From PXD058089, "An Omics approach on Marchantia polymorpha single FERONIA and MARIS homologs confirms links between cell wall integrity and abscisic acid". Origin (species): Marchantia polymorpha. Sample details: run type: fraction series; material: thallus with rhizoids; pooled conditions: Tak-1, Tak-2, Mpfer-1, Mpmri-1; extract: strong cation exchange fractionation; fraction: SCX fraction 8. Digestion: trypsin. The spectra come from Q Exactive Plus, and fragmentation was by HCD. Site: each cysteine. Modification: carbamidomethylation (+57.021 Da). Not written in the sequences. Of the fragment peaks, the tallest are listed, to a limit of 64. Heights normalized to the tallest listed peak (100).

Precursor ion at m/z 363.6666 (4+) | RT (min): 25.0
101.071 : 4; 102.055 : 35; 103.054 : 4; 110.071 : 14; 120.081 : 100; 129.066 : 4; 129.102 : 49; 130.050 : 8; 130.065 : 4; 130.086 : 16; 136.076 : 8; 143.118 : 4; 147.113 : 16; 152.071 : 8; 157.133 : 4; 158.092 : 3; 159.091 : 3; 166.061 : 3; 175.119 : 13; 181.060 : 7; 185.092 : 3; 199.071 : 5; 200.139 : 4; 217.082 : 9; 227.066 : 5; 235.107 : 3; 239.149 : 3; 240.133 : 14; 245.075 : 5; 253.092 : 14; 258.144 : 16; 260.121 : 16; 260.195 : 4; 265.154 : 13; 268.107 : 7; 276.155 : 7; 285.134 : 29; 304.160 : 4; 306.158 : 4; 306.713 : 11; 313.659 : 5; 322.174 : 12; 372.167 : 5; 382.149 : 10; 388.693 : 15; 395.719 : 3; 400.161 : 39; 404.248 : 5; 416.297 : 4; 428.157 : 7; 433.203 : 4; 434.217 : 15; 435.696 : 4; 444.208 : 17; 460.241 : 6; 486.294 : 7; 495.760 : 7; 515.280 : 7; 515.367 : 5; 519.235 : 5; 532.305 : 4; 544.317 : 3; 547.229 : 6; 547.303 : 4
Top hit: FHDFEDEQKEK [0.99]
Molecular formula: C64H90N16O23
Calculated monoisotopic mass: 1450.6365 Da
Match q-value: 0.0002
Precursor neutral mass: 1450.637 Da
Residues whose order the peaks leave open: F1-H2, D6-E7
Interpreted peaks: 101.071 [Imm-Q], 102.055 [Imm-E], 110.071 [Imm-H], 120.081 [Imm-F], 129.102 [y(1)-18], 130.086 [y(1)-17], 147.113 [y(1)], 217.082 [int ED-28], 227.066 [int ED-18], 245.075 [int ED], 253.092 [int HD], 258.144 [y(2)-18], 276.155 [y(2)], 285.134 [b(2)], 322.174 [y(5)-18(2+)], 372.167 [a(3)], 382.149 [b(3)-18], 388.693 [y(6)(2+)], 400.161 [b(3)], 404.248 [y(3)], 444.208 [y(7)-18(2+)], 515.280 [y(4)-17], 519.235 [a(4)], 532.305 [y(4)], 547.229 [b(4)]